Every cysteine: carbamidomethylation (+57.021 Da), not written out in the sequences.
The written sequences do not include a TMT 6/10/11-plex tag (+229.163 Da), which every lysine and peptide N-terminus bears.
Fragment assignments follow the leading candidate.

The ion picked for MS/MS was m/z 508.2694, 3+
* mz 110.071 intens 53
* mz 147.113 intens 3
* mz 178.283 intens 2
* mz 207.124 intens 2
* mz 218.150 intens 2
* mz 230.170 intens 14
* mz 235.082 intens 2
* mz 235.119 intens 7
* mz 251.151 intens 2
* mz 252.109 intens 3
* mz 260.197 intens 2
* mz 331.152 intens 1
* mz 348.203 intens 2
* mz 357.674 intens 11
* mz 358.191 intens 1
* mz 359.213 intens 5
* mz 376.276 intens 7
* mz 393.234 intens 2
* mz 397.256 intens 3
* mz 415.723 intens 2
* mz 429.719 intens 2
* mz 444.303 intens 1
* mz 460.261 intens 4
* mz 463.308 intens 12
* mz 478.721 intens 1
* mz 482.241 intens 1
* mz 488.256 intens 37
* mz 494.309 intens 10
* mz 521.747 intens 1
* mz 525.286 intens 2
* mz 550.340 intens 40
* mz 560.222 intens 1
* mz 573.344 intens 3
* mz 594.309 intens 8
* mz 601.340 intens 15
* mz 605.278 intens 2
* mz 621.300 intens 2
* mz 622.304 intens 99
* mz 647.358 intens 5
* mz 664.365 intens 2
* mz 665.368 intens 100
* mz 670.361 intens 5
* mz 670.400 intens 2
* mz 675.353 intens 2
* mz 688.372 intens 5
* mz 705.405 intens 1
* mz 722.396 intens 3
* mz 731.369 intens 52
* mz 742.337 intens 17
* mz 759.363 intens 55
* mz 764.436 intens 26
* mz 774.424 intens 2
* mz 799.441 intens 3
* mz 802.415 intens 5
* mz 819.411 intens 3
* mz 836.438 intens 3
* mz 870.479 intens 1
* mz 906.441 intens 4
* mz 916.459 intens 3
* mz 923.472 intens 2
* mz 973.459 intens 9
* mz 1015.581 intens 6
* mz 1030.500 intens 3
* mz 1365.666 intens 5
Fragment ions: 376.276 y1, 463.308 y2, 550.340 y3, 665.368 y4, 764.436 y5, 393.234 b1, 622.304 b3, 759.363 b4, 429.719 b5²⁺, 973.459 b6, 647.358 y4-H2O, 605.278 b3-NH3, 742.337 b4-NH3, 478.721 b6-NH3²⁺, 521.747 b7-H2O²⁺, 594.309 a3, 731.369 a4, 252.109 internal NH, 110.071 imm. H, 230.170 whole tag
Ranked matches:
#1 YDNHVDSSK	99%
Modified residues: only the fixed ones
Elemental formula: C60[13C]8H105N15[15N]2O22
Precursor mass error: +2.3 ppm
Matched intensity: 73%
Taxon: Mus musculus
Measured neutral mass: 1521.786 Da
Stretches of unproven order: D2-N3

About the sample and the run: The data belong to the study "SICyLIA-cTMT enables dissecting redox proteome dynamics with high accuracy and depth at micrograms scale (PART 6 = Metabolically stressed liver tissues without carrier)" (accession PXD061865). In terms of species, the sample is from Mus musculus. Sample conditions: strain: C57BL/6J background; material: liver; tmt channels: wild type and ob/ob mouse livers. enzyme=trypsin. Run on Orbitrap Fusion Lumos. Fragments with a clear isotope pattern were recalculated as singly charged ions.